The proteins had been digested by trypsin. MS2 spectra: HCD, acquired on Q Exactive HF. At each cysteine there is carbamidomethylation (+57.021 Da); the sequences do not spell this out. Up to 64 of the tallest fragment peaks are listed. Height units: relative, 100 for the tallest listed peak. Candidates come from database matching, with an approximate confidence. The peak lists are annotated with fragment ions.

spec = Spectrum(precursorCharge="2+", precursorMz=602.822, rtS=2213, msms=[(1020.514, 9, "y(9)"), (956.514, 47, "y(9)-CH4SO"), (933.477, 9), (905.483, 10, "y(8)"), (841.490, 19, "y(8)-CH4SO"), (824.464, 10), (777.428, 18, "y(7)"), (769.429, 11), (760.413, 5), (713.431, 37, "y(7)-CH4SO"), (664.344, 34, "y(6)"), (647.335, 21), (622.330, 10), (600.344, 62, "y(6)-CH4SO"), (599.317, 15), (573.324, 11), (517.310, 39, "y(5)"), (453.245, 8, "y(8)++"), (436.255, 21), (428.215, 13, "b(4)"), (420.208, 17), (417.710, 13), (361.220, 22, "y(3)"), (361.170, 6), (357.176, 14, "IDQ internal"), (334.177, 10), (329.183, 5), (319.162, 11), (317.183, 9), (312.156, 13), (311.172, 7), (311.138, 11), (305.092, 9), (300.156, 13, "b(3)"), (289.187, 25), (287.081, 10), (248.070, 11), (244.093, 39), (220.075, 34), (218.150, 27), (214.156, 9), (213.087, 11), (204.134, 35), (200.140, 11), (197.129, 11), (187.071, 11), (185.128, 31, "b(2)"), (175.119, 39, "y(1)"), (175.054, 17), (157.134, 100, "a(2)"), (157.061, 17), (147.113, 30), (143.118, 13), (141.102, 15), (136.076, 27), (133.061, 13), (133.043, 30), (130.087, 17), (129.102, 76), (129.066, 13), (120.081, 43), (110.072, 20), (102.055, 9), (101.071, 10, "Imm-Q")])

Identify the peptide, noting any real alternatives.
  AIDQIM[+15.9949]GVSVR (near certain)
Probable co-eluting peptide: CSGEGIYFAAK [z=2] - 147.11 -> y(1) | 218.15 -> y(2) | 248.07 -> b(2) | 289.19 -> y(3) | 305.09 -> b(3) | 436.26 -> y(4) | 599.32 -> y(5) | 769.43 -> y(7)